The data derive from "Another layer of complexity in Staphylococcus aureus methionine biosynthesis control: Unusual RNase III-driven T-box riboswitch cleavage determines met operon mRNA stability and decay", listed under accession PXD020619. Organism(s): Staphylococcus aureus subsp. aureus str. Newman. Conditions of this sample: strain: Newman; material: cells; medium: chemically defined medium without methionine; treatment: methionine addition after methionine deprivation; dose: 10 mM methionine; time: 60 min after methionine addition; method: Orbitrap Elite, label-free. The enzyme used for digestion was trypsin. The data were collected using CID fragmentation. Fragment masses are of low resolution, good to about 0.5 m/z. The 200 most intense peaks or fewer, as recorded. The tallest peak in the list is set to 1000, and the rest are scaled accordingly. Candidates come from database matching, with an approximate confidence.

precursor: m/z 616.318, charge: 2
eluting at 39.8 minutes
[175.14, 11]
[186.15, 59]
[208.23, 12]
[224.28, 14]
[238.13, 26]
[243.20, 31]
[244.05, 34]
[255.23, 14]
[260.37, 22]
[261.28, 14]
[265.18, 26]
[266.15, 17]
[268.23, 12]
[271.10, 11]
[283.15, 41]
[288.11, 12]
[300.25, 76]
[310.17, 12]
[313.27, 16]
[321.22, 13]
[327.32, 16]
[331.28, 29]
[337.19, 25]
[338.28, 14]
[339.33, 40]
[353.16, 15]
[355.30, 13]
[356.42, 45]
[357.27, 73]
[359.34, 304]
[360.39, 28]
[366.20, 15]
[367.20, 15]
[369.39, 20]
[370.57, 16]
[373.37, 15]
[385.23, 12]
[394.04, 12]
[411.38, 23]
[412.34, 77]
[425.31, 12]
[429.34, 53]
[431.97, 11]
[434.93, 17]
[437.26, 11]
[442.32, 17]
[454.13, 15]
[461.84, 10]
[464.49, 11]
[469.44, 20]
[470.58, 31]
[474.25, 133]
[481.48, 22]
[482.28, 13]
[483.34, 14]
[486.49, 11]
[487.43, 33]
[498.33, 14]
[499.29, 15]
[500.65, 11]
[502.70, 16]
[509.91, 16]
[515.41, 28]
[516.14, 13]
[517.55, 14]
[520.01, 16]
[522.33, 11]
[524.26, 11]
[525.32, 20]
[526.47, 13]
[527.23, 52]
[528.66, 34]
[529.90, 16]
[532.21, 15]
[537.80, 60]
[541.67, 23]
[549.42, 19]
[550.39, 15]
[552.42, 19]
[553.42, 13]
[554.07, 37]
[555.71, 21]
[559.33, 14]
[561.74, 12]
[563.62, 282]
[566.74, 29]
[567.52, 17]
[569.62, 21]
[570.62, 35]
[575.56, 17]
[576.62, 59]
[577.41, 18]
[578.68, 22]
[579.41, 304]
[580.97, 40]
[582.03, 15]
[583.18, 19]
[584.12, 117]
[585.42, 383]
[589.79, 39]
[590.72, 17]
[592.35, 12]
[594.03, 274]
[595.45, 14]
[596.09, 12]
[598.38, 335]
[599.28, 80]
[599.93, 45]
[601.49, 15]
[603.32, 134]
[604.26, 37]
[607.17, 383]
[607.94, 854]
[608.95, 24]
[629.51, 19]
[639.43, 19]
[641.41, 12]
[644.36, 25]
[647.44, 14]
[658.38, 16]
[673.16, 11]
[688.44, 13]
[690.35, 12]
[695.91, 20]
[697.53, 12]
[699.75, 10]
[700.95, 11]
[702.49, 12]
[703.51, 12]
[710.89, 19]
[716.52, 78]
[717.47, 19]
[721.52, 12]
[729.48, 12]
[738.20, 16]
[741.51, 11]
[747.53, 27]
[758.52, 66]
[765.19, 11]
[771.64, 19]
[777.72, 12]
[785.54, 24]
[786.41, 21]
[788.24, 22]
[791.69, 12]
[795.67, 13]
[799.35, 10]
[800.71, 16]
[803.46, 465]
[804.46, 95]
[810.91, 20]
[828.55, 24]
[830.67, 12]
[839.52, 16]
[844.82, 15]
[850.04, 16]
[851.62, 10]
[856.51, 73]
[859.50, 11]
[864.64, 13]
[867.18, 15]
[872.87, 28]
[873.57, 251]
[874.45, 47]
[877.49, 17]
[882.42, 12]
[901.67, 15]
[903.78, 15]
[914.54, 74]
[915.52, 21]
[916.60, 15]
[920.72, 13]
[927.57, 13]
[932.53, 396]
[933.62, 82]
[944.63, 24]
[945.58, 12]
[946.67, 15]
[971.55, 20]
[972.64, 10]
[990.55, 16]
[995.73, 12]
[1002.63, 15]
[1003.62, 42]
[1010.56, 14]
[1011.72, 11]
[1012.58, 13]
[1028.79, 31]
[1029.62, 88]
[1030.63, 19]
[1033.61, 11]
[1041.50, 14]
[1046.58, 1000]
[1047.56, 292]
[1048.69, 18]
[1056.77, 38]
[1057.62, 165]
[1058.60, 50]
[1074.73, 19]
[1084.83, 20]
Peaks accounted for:
b1 186.15
b2-17 283.15
b2 300.25
y3 359.34
y3 13C 360.39
b3-17 412.34
b3 429.34
y4 474.25
y5 603.32
y5 13C 604.26
prec-18^2 607.17
y6 716.52
y6 13C 717.47
b6 758.52
y7-18 785.54
y7 803.46
y7 13C 804.46
b7-17 856.51
b7 873.57
b7 13C 874.45
y8-18 914.54
y8 932.53
y8 13C 933.62
b8 944.63
b8 13C 945.58
a9 or y9-17 1029.62
y9 1046.58
y9 13C 1047.56
b9 1057.62
b9 13C 1058.60
First choice: [Carbamidomethyl]-KNESLEDALR
Confidence in the match: toss-up, 50%
Alternatives: K[Carbamidomethyl]NESLEDALR [long shot, 35%]
The site of the modification is ambiguous.
From protein: Small ribosomal subunit protein bS21 (rpsU, A6QHB8)
Species: Staphylococcus aureus